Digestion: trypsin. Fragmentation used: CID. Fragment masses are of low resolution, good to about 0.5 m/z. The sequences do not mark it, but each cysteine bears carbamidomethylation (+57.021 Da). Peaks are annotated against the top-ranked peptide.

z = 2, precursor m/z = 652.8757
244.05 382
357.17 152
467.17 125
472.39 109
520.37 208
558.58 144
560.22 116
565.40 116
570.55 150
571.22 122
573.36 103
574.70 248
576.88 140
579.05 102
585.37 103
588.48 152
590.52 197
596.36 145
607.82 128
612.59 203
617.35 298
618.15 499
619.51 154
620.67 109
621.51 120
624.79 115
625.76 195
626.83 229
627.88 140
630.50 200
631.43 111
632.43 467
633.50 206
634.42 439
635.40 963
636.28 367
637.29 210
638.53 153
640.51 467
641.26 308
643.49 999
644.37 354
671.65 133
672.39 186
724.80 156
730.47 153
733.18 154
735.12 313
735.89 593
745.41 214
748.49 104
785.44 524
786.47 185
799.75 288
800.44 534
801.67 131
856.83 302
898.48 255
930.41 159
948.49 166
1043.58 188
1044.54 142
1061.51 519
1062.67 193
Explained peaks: 244.05 = y2 or b3; 357.17 = y3; 643.49 = prec-H2O^2; 672.39 = y6; 785.44 = y7; 786.47 = y7 isotope; 898.48 = y8; 930.41 = b9-H2O; 948.49 = b9; 1043.58 = y9-H2O or b10-H2O; 1061.51 = y9; 1062.67 = y9 isotope
Top candidate: VGSYLLDTVIPK, 0.99
PTMs: none
Molecular formula: C61H101N13O18
Error: -1.5 ppm
Share of listed intensity explained: 25%
Bonds covered: 5 of 11
Measured neutral mass: 1303.737 Da
Order not shown by the fragments: V1-S3, D7-V9, I10-K12